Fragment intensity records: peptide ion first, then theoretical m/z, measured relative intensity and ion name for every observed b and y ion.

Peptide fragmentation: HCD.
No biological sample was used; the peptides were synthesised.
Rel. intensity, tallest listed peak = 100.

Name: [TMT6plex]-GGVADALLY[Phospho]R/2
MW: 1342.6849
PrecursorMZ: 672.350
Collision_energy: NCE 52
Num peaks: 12
175.119 54 y1
287.192 13 b1
344.213 24 b2
418.149 9 y2
443.282 24 b3
514.319 14 b4
531.233 4 y3
629.346 100 b5
644.317 2 y4
700.383 19 b6
715.354 11 y5
813.467 2 b7

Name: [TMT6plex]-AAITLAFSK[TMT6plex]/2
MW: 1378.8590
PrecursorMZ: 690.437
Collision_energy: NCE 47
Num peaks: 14
301.207 78 b1
372.244 100 b2
376.276 22 y1
463.308 23 y2
485.328 40 b3
586.376 44 b4
610.376 15 y3
681.413 17 y4
699.460 18 b5
770.497 12 b6
794.497 5 y5
895.545 5 y6
917.566 1 b7
1008.629 1 y7

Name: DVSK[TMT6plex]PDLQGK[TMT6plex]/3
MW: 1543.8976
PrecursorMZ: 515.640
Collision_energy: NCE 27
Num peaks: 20
215.103 19 b2
281.182 5 y3^2
302.135 4 b3
330.200 5 b4^2
337.724 8 y4^2
376.276 65 y1
433.297 86 y2
443.763 100 y6^2
492.782 15 b7^2
556.811 8 b8^2
561.356 45 y3
585.322 2 b9^2
622.392 8 y7^2
659.393 68 b4
665.908 28 y8^2
674.440 10 y4
789.467 6 y5
871.472 6 b6
886.520 35 y6
984.556 5 b7

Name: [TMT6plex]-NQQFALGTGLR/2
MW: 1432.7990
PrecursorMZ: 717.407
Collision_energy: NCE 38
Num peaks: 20
175.119 100 y1
288.203 6 y2
344.213 73 b1
345.224 18 y3
446.272 10 y4
472.272 52 b2
503.294 30 y5
600.330 84 b3
616.378 21 y6
687.415 31 y7
747.399 58 b4
818.436 95 b5
834.483 32 y8
931.520 36 b6
962.542 26 y9
988.541 18 b7
1089.589 12 b8
1090.600 30 y10
1146.610 14 b9
1259.695 21 b10

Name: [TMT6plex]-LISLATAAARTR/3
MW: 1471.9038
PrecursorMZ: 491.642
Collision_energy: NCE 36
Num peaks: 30
175.119 38 y1
216.638 2 y3^2
252.156 5 y4^2
276.167 13 y2
287.675 10 y5^2
323.193 17 y6^2
343.254 38 b1
373.717 24 y7^2
409.236 16 y8^2
432.268 4 y3
456.338 32 b2
465.778 8 y9^2
503.305 13 y4
509.294 25 y10^2
543.370 100 b3
565.836 45 y11^2
574.342 24 y5
599.379 15 b10^2
645.379 22 y6
649.903 16 b11^2
656.454 80 b4
727.492 57 b5
746.427 23 y7
817.464 17 y8
828.539 14 b6
899.576 3 b7
930.548 4 y9
1017.580 9 y10
1041.651 2 b9
1130.664 2 y11

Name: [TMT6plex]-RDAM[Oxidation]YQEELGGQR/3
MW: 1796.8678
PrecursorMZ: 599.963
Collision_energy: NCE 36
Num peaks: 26
175.119 59 y1
193.639 6 b1^2
251.153 66 b2^2
265.656 3 y5^2
286.671 12 b3^2
303.178 3 y2
360.199 22 y3
417.220 97 y4
441.721 9 b5^2
501.298 9 b2
505.750 16 b6^2
530.305 91 y5
570.271 19 b7^2
572.335 6 b3
634.793 34 b8^2
659.347 94 y6
691.335 9 b9^2
719.371 3 b4
719.845 9 b10^2
748.356 6 b11^2
788.390 100 y7
812.385 6 b12^2
882.434 6 b5
916.448 34 y8
1079.512 19 y9
1268.578 3 b8

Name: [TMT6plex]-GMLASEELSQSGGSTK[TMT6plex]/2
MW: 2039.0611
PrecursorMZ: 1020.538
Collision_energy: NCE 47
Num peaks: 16
287.192 88 b1
376.276 24 y1
418.232 100 b2
477.323 8 y2
531.316 46 b3
564.355 4 y3
602.353 28 b4
621.377 4 y4
678.398 5 y5
689.385 14 b5
765.430 5 y6
818.428 15 b6
893.489 1 y7
947.471 11 b7
980.521 1 y8
1060.555 2 b8